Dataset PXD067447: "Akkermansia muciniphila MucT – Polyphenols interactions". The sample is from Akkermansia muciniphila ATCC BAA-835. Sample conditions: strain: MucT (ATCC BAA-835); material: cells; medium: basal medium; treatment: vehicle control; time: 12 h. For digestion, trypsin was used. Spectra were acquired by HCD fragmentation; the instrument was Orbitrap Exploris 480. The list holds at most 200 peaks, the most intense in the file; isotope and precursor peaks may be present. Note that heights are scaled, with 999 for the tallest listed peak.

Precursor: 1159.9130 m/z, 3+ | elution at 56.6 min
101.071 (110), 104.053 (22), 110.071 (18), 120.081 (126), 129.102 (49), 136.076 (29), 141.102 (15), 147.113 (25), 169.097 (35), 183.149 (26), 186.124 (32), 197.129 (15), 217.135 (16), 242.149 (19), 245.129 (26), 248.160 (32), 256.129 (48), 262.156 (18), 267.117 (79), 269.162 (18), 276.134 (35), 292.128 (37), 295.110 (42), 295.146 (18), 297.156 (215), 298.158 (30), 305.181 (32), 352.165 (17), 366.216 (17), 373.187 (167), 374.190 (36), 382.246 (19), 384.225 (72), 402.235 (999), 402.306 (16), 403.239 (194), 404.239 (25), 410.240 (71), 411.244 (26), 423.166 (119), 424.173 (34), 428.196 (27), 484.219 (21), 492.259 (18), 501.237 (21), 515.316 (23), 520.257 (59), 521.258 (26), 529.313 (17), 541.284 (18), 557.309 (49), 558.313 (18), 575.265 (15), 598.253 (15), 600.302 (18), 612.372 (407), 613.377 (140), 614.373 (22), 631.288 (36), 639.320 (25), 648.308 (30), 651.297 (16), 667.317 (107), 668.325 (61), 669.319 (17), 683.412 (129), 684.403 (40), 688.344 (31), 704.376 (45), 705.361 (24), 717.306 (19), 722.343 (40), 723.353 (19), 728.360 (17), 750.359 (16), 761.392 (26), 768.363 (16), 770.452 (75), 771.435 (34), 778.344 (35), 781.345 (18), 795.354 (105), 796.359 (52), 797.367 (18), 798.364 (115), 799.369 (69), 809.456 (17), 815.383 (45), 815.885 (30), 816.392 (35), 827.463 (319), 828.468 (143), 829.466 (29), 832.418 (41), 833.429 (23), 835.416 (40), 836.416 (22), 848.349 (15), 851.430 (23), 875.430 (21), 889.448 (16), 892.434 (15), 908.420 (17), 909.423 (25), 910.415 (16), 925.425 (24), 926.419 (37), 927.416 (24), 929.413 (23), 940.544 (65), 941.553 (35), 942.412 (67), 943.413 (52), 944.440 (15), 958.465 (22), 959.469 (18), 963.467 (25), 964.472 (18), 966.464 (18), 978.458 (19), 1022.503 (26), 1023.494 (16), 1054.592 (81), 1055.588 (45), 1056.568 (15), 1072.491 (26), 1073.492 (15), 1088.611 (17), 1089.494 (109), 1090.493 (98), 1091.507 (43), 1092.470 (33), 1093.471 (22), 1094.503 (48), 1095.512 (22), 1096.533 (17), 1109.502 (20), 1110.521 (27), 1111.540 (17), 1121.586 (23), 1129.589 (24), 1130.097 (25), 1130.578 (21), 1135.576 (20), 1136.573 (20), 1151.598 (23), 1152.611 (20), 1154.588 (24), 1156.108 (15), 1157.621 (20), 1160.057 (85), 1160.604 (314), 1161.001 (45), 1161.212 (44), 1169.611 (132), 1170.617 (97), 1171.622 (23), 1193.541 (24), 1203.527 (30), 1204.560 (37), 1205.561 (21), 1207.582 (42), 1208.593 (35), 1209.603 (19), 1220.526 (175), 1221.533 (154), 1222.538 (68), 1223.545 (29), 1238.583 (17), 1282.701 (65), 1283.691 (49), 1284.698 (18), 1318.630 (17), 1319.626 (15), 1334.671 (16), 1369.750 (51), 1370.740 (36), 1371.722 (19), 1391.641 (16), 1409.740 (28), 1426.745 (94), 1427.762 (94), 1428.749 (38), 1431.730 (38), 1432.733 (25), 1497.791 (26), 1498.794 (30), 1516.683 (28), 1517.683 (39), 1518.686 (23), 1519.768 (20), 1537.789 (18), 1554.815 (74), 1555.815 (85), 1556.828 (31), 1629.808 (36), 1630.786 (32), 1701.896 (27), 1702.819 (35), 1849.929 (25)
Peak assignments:
147.113 → y1
248.160 → y2
305.181 → y3
402.235 → y4
515.316 → y5
612.372 → y6
683.412 → y7
770.452 → y8
827.463 → y9
940.544 → y10
1054.592 → y11
1169.611 → y12
1282.701 → y13
1369.750 → y14
1426.745 → y15
1497.791 → y16
1554.815 → y17
1701.896 → y18
851.430 → y18 2+
1129.589 → y23 2+
295.110 → b2
423.166 → b3
795.354 → b6
942.412 → b7
1089.494 → b8
1220.526 → b9
1516.683 → b12
129.102 → y1-H2O
384.225 → y4-H2O
809.456 → y9-H2O
1151.598 → y12-H2O
1409.740 → y15-NH3
705.361 → y15-NH3 2+
1537.789 → y17-NH3
1519.768 → y29-NH3 2+
267.117 → a2
141.102 → internal PA-CO
169.097 → internal PA
217.135 → internal PF-CO
242.149 → internal QI
245.129 → internal PF
256.129 → internal SAP
276.134 → internal FQ
292.128 → internal YQ
295.146 → internal FF
297.156 → internal PAQ
352.165 → internal FFG
373.187 → internal QPF
410.240 → internal PAQI
428.196 → internal MPAQ
520.257 → internal PFQF
557.309 → internal PAQIF
704.376 → internal PAQIFF
798.364 → internal PFQFFM
101.071 → imm(Q)
104.053 → imm(M)
120.081 → imm(F)
136.076 → imm(Y)
298.158 → internal PAQ iso1
374.190 → internal QPF iso1
403.239 → y4 iso1
404.239 → y4 iso2
411.244 → internal PAQI iso1
424.173 → b3 iso1
521.258 → internal PFQF iso1
558.313 → internal PAQIF iso1
613.377 → y6 iso1
796.359 → b6 iso1
797.367 → b6 iso2
799.369 → internal PFQFFM iso1
828.468 → y9 iso1
829.466 → y9 iso2
941.553 → y10 iso1
943.413 → b7 iso1
1055.588 → y11 iso1
1090.493 → b8 iso1
1130.097 → y23 2+ iso1
1152.611 → y12-H2O iso1
1170.617 → y12 iso1
1171.622 → y12 iso2
1221.533 → b9 iso1
1222.538 → b9 iso2
1223.545 → b9 iso3
1498.794 → y16 iso1
1517.683 → b12 iso1
1518.686 → b12 iso2
1555.815 → y17 iso1
1556.828 → y17 iso2
Best match: MYQPFQFFMPAQIFFGAGSLDNLGSAPLPGTK (confidence 99%)
Theoretical neutral mass: 3476.6937 Da
Mass error: +6.7 ppm
Bond coverage: 25 of 31
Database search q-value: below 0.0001
From protein: Iron-containing alcohol dehydrogenase (Amuc_1911, B2UNK9)